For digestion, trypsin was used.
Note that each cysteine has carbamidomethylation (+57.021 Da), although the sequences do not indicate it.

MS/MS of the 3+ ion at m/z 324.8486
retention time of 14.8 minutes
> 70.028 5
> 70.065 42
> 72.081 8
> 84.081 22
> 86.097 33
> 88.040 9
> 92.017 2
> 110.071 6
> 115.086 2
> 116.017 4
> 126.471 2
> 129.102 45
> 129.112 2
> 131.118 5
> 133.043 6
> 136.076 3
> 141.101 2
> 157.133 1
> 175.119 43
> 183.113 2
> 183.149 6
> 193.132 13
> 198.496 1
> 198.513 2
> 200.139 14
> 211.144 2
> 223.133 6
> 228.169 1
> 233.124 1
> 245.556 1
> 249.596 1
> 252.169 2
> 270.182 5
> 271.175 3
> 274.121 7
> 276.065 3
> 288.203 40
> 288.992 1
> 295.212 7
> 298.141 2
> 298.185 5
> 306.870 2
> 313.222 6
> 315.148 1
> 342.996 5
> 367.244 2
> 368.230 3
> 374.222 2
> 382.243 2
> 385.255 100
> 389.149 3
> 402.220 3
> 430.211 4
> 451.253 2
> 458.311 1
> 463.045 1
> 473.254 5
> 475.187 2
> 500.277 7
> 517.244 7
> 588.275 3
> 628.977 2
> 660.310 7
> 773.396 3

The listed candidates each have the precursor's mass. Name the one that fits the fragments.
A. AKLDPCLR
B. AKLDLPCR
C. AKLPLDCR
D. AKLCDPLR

D fits best. The matched b and y ions number 7 for A, 7 for B, 6 for C and 12 for D.

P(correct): 99%
Peaks accounted for: immonium P = 70.07 | immonium K-NH3 = 84.08 | immonium L/I = 86.10 | immonium D = 88.04 | immonium R = 129.11 | immonium C(cam) = 133.04 | y1 = 175.12 | b2-NH3 = 183.11 | internal PL-CO = 183.15 | y3++ = 193.13 | b2 = 200.14 | internal PL = 211.14 | y2-NH3 = 271.18 | internal LC = 274.12 | internal CD = 276.07 | y2 = 288.20 | b3-H2O = 295.21 | b3 = 313.22 | y3-H2O = 367.24 | y3-NH3 = 368.23 | y3 = 385.26 | internal LCD = 389.15 | y7++ = 451.25 | b4 = 473.25 | y4 = 500.28 | internal KLCD = 517.24 | b5 = 588.28 | y5 = 660.31 | y6 = 773.40